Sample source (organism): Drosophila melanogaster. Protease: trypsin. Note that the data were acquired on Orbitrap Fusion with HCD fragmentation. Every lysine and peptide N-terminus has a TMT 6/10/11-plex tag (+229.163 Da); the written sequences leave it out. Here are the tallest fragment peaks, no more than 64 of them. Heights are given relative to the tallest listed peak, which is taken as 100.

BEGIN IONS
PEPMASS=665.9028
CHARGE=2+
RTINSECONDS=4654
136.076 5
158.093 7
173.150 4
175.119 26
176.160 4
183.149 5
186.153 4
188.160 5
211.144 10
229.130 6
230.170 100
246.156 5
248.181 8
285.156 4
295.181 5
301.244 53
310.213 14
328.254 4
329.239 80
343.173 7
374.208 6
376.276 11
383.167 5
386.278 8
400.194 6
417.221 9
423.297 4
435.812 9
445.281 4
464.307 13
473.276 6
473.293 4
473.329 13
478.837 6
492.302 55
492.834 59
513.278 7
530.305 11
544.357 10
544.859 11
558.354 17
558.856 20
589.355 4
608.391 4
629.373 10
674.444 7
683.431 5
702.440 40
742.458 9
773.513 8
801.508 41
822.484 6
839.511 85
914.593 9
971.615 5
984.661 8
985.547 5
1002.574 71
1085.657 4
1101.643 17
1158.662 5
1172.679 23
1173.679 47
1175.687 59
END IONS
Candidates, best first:
  VYPLVIGNAR 90%
Modified residues: only the fixed ones; Molecular formula: C59[13C]4H104N15[15N]O15; Calculated mass: 1329.7972 Da; Mass error: -4.6 ppm; Bonds covered: 9 of 9; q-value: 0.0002; Source protein: Probable cytochrome P450 12a5, mitochondrial (Cyp12a5, Q9VE01); Location: 395-404; Measured neutral mass: 1329.791 Da; Order taken from the database: none
Ions assigned: 175.119 -> y1 +R, 246.156 -> y2 +A, 417.221 -> y4 +GN, 530.305 -> y5 +I, 629.373 -> y6 +V, 742.458 -> y7 +L, 839.511 -> y8 +P, 1002.574 -> y9 +Y, 329.239 -> b1 +V, 492.302 -> b2 +Y, 589.355 -> b3 +P, 702.440 -> b4 +L, 801.508 -> b5 +V, 914.593 -> b6 +I, 971.615 -> b7 +G, 1085.657 -> b8 +N, 158.093 -> y1-NH3, 229.130 -> y2-NH3, 343.173 -> y3-NH3, 400.194 -> y4-NH3, 513.278 -> y5-NH3, 822.484 -> y8-NH3, 985.547 -> y9-NH3, 301.244 -> a1, 464.307 -> a2, 674.444 -> a4, 773.513 -> a5, 183.149 -> internal-PL-CO, 211.144 -> internal-PL, 285.156 -> internal-IGN, 310.213 -> internal-PLV, 374.208 -> internal-YPL, 423.297 -> internal-PLVI, 473.276 -> internal-YPLV, 136.076 -> Imm-Y, 230.170 -> whole tag